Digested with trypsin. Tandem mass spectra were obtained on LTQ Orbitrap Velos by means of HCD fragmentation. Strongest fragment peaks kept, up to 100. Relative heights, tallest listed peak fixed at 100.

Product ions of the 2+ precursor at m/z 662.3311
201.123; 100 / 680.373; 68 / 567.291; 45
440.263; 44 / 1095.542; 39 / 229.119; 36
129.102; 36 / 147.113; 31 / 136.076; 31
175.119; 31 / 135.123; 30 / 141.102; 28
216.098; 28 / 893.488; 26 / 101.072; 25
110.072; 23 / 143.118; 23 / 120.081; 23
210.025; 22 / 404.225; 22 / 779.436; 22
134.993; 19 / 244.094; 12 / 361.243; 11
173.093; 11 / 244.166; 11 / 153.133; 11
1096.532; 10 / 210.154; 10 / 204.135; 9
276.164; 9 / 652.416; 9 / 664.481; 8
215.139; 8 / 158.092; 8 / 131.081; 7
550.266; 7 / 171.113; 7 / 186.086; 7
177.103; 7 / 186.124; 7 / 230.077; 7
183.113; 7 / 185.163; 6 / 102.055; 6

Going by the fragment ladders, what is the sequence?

For precursor m/z 662.3311 and charge 2+: neutral mass 1322.648 Da.

From the C-terminus, the y series, with water plus one proton (19.018) as its origin:
y1 175.119: +156.101 = R
y2 276.164: +101.045 = T
y3 404.225: +128.061 = Q
y4 567.291: +163.066 = Y
y5 680.373: +113.082 = L/I
y6 779.436: +99.063 = V
y7 893.488: +114.052 = N
y9 1095.542: +202.054 = maybe D + S; order not shown
Delta mass, final y ion to intact peptide (MH+): 228.11 = maybe D + L/I, or E + V, or M + P; order not shown

Reading, N- to C-terminus: [gap 228.11][gap 202.054]NVLYQTR (unresolved stretches are given as masses). L stands for leucine or isoleucine, which have the same mass.

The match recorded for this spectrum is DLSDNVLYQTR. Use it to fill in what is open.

DL weighs 228.111, for the gap of 228.11.
SD weighs 202.059, for the gap of 202.054.
The whole peptide comes to 1322.647 Da, against 1322.648 measured.

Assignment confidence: firm
Peak assignments: {"101.07": "Q immonium", "136.08": "Y immonium", "158.09": "y1-NH3", "175.12": "y1", "201.12": "a2", "229.12": "b2", "230.08": "int. DN", "276.16": "y2", "404.23": "y3", "550.27": "y4-NH3", "567.29": "y4", "680.37": "y5", "779.44": "y6", "893.49": "y7", "1095.54": "y9"}